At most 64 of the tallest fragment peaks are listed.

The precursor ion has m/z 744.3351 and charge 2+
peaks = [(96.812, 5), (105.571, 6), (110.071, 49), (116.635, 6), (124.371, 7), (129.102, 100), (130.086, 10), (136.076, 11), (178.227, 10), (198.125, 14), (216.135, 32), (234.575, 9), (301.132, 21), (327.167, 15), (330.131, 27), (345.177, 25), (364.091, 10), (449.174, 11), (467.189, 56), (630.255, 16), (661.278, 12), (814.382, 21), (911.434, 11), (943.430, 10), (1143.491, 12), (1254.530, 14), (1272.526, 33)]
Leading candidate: KSEGETIM(ox)SSSMGK
Conf.: 35%
Alternative assignments: KSEGETIMSSSM(ox)GK (prob. 20%)
Precursor neutral mass: 1486.656 Da
Ion assignments (first sequence): {"y1-H2O": 129.102, "y1-NH3": 130.086, "b2-H2O": 198.125, "b2": 216.135, "b3-H2O": 327.167, "b3": 345.177, "y11": 1143.491, "y12-H2O": 1254.530, "y12": 1272.526}

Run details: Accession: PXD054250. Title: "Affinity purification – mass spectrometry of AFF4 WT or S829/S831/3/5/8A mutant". The material is from Homo sapiens. Protein digestion was performed with trypsin. Source instrument: Orbitrap Fusion Lumos. Where isotope peaks gave a fragment's charge, it was converted to its singly charged m/z.